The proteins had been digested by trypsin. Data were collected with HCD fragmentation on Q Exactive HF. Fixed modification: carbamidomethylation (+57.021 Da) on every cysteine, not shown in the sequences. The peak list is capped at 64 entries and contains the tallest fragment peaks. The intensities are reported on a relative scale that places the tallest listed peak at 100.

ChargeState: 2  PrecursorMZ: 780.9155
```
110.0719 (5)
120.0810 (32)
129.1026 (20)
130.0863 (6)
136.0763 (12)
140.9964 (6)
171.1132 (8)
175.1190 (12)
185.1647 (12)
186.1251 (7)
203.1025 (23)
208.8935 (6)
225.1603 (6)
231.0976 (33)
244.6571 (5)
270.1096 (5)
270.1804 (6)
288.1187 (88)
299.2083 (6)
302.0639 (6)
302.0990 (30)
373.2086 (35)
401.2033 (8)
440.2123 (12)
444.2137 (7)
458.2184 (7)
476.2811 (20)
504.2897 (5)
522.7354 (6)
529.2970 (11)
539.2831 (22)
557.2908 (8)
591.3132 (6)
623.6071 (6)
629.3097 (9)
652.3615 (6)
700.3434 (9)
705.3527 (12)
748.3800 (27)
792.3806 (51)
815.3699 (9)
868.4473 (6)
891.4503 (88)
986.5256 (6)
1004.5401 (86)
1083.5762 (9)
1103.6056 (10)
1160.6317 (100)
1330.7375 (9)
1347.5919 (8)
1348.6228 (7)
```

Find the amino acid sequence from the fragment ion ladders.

The 2+ precursor at m/z 780.9155 corresponds to a neutral mass of 1559.816 Da.

With water plus a proton (19.018) as the starting point, the y ladder from the C-terminus reads:
y1 175.1190: +156.1012 = R
y 476.2811: +301.1621 = unidentified residues
y 591.3132: +115.0321 = D
y 705.3527: +114.0395 = N
y 792.3806: +87.0279 = S
y 891.4503: +99.0697 = V
y 1004.5401: +113.0898 = L/I
y 1103.6056: +99.0655 = V
y 1160.6317: +57.0261 = G
y 1330.7375: +170.1058 = maybe A + V, or G + L/I; order not shown
From the last y ion to the intact peptide (MH+): 230.09 = maybe E + T; order not shown

In the b series, reading runs from the N-terminus and begins at a proton (1.007):
b2 231.0976: +230.0903 = maybe E + T, or M + V; order not shown
b3 288.1187: +57.0211 = G
b4 401.2033: +113.0846 = L/I
b5 458.2184: +57.0151 = G
b6 557.2908: +99.0724 = V

Partial sequence: [230.0903 Da]GLGVLVSND[301.1621 Da]R. Mass does not tell L from I, so L stands for either.

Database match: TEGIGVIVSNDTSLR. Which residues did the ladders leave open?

TE weighs 230.090, for the gap of 230.0903.
TSL weighs 301.164, for the gap of 301.1621.
The peptide's calculated mass is 1559.816 Da.

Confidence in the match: near certain, 99%
Annotation: 171.1132 -> internal-GI | 175.1190 -> y1 | 203.1025 -> a2 | 231.0976 -> b2 | 270.1096 -> b3-H2O | 270.1804 -> internal-IGV | 288.1187 -> b3 | 373.2086 -> a4 | 401.2033 -> b4 | 440.2123 -> b5-H2O | 458.2184 -> b5 | 476.2811 -> y4 | 529.2970 -> a6 | 539.2831 -> b6-H2O | 557.2908 -> b6 | 591.3132 -> y5 | 652.3615 -> b7-H2O | 705.3527 -> y6 | 792.3806 -> y7 | 891.4503 -> y8 | 986.5256 -> y9-H2O | 1004.5401 -> y9 | 1103.6056 -> y10 | 1160.6317 -> y11 | 1330.7375 -> y13